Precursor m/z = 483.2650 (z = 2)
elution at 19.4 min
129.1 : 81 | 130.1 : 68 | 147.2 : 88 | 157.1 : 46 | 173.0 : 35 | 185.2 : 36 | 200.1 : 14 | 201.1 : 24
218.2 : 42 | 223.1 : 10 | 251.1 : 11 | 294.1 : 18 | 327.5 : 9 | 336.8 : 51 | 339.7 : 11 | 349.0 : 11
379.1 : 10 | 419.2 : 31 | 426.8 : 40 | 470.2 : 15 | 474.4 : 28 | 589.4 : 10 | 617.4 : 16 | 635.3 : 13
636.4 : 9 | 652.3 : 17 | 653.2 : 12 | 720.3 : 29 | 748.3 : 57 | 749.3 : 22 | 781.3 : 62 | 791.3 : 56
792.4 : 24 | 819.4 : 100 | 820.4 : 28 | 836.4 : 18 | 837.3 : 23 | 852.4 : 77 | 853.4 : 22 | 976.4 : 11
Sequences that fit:
1) LAERFMAK: 0.99
Elemental formula: C43H72N12O11S | Mass error: -1.0 ppm | Cleavages seen: 7 of 7 | Source protein: SLIT-ROBO Rho GTPase-activating protein 1 (Srgap1, Q91Z69) | Location: 70-77 | Species: Mus musculus | Observed mass: 964.515 Da | Order not shown by the fragments: none
Ion assignments:
147.2  y1
218.2  y2
349.0  y3
652.3  y5
781.3  y6
852.4  y7
426.8  y7 2+
185.2  b2
470.2  b4
617.4  b5
748.3  b6
819.4  b7
129.1  y1-H2O
200.1  y2-H2O
201.1  y2-NH3
635.3  y5-NH3
157.1  a2
720.3  a6
474.4  prec-H2O 2+
749.3  b6 iso1
820.4  b7 iso1
853.4  y7 iso1

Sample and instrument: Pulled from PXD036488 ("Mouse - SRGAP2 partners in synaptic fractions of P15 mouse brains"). The biological material was derived from Mus musculus. The sample: strain: Swiss; material: brain synaptic membrane fraction; time: postnatal day 15; extract: co-immunoprecipitation, on-bead tryptic digest. The proteins had been digested by trypsin. For these measurements the instrument was Orbitrap Fusion and fragmentation was done by HCD. Fragment tolerance: 0.5 m/z.